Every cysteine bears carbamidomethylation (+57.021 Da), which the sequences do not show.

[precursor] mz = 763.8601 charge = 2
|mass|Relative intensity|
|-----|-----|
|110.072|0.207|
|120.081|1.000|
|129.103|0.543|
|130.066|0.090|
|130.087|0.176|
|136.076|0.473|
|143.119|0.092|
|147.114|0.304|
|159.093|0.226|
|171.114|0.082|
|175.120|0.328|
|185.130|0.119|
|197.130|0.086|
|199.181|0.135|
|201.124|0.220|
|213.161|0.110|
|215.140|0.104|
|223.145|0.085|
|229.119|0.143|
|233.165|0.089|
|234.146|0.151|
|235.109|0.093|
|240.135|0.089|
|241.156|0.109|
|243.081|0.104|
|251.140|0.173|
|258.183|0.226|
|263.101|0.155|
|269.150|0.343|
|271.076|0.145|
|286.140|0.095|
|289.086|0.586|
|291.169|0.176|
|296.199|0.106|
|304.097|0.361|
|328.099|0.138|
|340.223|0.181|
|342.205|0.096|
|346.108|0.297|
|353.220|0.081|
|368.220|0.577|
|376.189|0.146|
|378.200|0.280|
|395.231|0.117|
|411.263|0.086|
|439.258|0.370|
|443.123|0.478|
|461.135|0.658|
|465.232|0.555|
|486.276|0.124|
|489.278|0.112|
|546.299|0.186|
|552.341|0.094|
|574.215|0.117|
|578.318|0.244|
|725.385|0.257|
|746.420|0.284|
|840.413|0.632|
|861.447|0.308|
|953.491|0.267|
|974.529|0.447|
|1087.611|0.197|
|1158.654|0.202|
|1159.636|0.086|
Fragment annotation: 147.114 y1; 234.146 y2; 291.169 y3; 378.200 y4; 465.232 y5; 578.318 y6; 725.385 y7; 840.413 y8; 953.491 y9; 289.086 b2; 346.108 b3; 461.135 b4; 574.215 b5; 129.103 y1-H2O; 130.087 y1-NH3; 271.076 b2-H2O; 328.099 b3-H2O; 443.123 b4-H2O; 201.124 int. LS; 229.119 int. DL; 235.109 int. DF-CO; 263.101 int. DF; 286.140 int. GDL; 304.097 int. MGD; 342.205 int. DLI; 376.189 int. IDF; 120.081 immonium F
Putative peptide: [Formyl]-EMGDLIDFLSSGSK (prob. 80%) or something else (prob. 20%)
Neutral mass: 1525.706 Da

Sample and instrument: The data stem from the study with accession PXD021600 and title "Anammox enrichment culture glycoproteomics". Organisms in this study: Candidatus Kuenenia stuttgartensis and Candidatus Brocadia sapporoensis. Sample details: material: enrichment culture biomass. Digestion: trypsin. The mass spectrometer used was Q Exactive, with HCD as the fragmentation method.